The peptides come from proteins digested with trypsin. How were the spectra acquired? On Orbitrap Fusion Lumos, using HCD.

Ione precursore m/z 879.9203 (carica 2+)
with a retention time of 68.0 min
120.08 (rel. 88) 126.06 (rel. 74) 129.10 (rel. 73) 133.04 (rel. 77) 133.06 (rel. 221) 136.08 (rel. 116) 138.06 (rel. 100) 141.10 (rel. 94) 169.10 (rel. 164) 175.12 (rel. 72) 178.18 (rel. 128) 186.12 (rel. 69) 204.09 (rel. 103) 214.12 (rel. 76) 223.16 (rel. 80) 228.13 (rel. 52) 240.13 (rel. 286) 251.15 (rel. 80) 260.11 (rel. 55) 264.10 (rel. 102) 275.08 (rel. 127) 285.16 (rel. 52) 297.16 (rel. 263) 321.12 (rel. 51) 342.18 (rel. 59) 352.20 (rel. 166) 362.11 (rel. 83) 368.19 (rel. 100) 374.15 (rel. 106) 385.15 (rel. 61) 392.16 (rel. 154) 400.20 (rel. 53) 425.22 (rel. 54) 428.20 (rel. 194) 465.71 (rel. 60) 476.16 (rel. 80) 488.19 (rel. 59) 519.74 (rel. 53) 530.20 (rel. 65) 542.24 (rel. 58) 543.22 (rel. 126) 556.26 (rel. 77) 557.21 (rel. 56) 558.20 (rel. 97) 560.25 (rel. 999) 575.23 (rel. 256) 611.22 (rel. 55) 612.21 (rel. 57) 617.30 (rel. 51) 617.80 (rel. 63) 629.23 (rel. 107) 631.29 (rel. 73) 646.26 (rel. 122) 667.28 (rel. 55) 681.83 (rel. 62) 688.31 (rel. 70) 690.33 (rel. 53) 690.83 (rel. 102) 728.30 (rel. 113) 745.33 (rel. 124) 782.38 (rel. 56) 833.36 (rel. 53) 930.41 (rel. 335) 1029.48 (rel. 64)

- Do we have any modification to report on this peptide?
  Yes: carbamidomethylation on C3.

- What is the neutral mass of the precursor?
  That works out to 1757.826 Da: (m/z − 1.00728) × 2.

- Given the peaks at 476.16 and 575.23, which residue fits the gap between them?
  With a residue mass of 99.07, valine (V) matches the gap of 99.07.

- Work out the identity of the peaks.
  133.06 y1; 264.10 y2; 321.12 y3; 392.16 y4; 560.25 y6; 631.29 y7; 688.31 y8; 362.11 b3; 476.16 b4; 575.23 b5; 646.26 b6; 745.33 b7; 374.15 y4-H2O; 543.22 y6-NH3; 557.21 b5-H2O; 558.20 b5-NH3; 629.23 b6-NH3; 728.30 b7-NH3; 228.13 internal-VGA; 240.13 internal-APA; 260.11 internal-AGM; 285.16 internal-NVA; 297.16 internal-GAPA; 342.18 internal-NVGA; 428.20 internal-PAAGM; 488.19 internal-NC[Carbamidomethyl]NV; 133.04 immonium C(cam)

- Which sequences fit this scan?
  SNC[Carbamidomethyl]NVAVINVGAPAAGMN [confident]